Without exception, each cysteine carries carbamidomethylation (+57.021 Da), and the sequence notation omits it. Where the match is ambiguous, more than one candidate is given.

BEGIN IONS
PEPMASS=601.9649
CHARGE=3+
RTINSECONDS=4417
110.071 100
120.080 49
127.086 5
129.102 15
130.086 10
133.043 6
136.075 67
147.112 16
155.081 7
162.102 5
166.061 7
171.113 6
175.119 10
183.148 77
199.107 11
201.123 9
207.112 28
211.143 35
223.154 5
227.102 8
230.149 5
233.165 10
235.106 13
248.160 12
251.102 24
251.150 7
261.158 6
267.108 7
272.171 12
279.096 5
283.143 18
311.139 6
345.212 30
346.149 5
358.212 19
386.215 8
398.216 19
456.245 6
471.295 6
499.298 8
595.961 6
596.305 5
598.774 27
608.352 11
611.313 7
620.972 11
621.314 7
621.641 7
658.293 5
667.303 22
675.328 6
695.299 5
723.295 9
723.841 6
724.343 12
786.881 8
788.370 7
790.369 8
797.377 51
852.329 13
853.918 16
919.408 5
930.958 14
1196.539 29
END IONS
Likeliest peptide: PIFIHPEETEHEPTK (99%)
Formula: C82H122N20O26 | Calculated monoisotopic mass: 1802.8839 Da | Explained intensity: 66% | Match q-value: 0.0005 | Protein: Protein polybromo-1 (PBRM1, Q86U86) | Protein positions: 1194-1208 | Termini: one end was not made by the enzyme | Residues whose order the peaks leave open: P6-E10, H11-E12
Marked peaks: {"Imm-H": 110.07, "a_2": 183.15, "y_13(2+)": 797.38, "Imm-F": 120.08, "b_2": 211.14, "y_3": 345.21, "y_10": 1196.54, "y_10(2+)": 598.77, "y_11(2+)": 667.30, "b_3": 358.21, "int FIH": 398.22, "y_1": 147.11, "y_14(2+)": 853.92, "y_1-18": 129.10, "y_2": 248.16, "int PT": 199.11, "b_5": 608.35, "int IF-28": 233.17, "y_1-17": 130.09, "int PEETEH": 723.30, "int PE": 227.10, "y_13-18(2+)": 788.37, "int IH": 251.15, "y_5": 611.31, "int EH": 267.11, "int PT-28": 171.11, "y_4-18": 456.25, "y_12(2+)": 723.84, "b_4": 471.30, "p-18(3+)": 595.96, "int IF": 261.16, "int IH-28": 223.15, "y_11-18(2+)": 658.29, "y_2-18": 230.15}

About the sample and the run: Species of origin: Homo sapiens. The peptides come from proteins digested with trypsin. Data were collected with HCD fragmentation on Q Exactive.